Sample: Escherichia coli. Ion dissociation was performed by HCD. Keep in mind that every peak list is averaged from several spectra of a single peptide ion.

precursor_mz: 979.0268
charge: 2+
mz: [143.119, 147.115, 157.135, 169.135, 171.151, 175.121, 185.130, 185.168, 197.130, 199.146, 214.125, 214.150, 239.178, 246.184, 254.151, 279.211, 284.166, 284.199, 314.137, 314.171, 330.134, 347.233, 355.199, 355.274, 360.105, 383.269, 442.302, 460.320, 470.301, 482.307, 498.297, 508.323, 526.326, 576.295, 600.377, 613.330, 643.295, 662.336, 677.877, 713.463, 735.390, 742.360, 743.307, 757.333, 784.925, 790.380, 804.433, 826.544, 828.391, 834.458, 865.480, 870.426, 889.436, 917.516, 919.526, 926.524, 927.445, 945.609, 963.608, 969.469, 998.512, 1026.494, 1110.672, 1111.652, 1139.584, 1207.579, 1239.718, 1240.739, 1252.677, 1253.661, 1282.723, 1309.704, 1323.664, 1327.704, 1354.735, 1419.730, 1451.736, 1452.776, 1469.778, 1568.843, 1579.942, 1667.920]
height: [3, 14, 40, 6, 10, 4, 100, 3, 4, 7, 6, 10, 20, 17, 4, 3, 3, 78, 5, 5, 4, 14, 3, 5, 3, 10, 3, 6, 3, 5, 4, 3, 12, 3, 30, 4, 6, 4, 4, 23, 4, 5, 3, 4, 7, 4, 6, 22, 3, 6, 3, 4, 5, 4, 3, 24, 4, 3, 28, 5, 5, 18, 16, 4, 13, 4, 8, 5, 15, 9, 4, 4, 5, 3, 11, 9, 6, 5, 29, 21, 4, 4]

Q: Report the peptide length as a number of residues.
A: Residue count: 17.

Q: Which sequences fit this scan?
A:
- ALVVDDEFHLIGM[Carbamidomethyl]ITVK (very high)

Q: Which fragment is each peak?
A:
185.130  b2+
284.199  b3+
157.135  a2+
1026.494  b9+
246.184  y2+
1252.677  b11+
147.115  y1+
347.233  y3+
1139.584  b10+
171.151  internal VV-CO
383.269  b4+
1253.661  b11+ iso1
199.146  internal VV
460.320  y4+
742.360  b7+
314.171  internal VVD
998.512  a9+
355.274  a4+
889.436  b8+
498.297  b5+
613.330  b6+
330.134  internal VDD
1309.704  b12+
1327.704  y11-NH3+
360.105  internal DDE
442.302  y4-H2O+
470.301  a5+

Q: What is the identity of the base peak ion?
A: Identity of m/z 185.130: b2+ - the first 2 residues (AL), charge 1+.

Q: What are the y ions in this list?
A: y1, y2, y3 and y4.

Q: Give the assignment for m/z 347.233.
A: The annotation at m/z 347.233 is y3+, which stands for the last 3 residues (TVK), charge 1+.

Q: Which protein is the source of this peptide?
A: Inosine-5'-monophosphate dehydrogenase (guaB, P0ADG7), residues 183 to 199.